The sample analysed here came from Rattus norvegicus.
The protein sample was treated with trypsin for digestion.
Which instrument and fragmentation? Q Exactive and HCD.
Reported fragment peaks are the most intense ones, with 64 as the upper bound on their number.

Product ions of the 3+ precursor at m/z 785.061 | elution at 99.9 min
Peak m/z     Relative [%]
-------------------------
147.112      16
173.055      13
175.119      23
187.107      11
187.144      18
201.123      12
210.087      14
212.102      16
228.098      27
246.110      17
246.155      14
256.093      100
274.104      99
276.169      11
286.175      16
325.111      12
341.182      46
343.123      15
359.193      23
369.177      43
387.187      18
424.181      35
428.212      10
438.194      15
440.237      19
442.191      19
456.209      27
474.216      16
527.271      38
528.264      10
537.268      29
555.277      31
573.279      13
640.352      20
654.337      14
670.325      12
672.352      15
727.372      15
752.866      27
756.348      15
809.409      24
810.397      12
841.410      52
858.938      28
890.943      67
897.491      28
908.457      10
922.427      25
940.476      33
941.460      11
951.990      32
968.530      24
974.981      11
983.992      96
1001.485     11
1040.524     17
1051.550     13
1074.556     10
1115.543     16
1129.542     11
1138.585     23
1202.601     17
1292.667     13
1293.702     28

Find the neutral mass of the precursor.
2352.161 Da, where the mass equals 3 times (m/z − 1.00728).

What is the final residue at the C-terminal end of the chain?
R (arginine).

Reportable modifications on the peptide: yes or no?
The answer is yes: deamidation on N1 and oxidation on M14.

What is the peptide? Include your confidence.
N[Deamidated]GTISVVLGGDHSM[Oxidation]AIGSISGHAR [firm]

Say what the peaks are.
b3-H2O at 256.093, b3 at 274.104, y20 2+ at 983.992, y18 2+ at 890.943, y17 2+ at 841.410, b4-H2O at 369.177, y5 at 527.271, y19 2+ at 940.476, y20-CH4SO 2+ at 951.990, b6-H2O at 555.277, y18-CH4SO 2+ at 858.938, y9 at 897.491, b5-H2O at 456.209, y10 at 968.530, y17-CH4SO 2+ at 809.409, a4 at 359.193, y1 at 175.119, y6 at 640.352, y4 at 440.237, b4 at 387.187, y12 at 1202.601, a3 at 246.110, y21 2+ at 1040.524, int SVV at 286.175, y11 at 1115.543, b5 at 474.216, y7 at 727.372, b7 at 672.352, y15 2+ at 756.348, b7-H2O at 654.337, y2 at 246.155, b6 at 573.279, b2 at 173.055, y13 2+ at 670.325, int IS at 201.123, y20-H2O 2+ at 974.981, int SV at 187.107

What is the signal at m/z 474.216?
Ion: b5. m/z: 474.216. Corresponds to the first 5 residues (NGTIS), charge 1+.

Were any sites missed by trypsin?
None.

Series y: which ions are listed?
y1, y2, y4, y5, y6, y7, y9, y10, y11, y12, y13, y15, y17, y18, y19, y20 and y21.

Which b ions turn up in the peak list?
b2, b3, b4, b5, b6 and b7.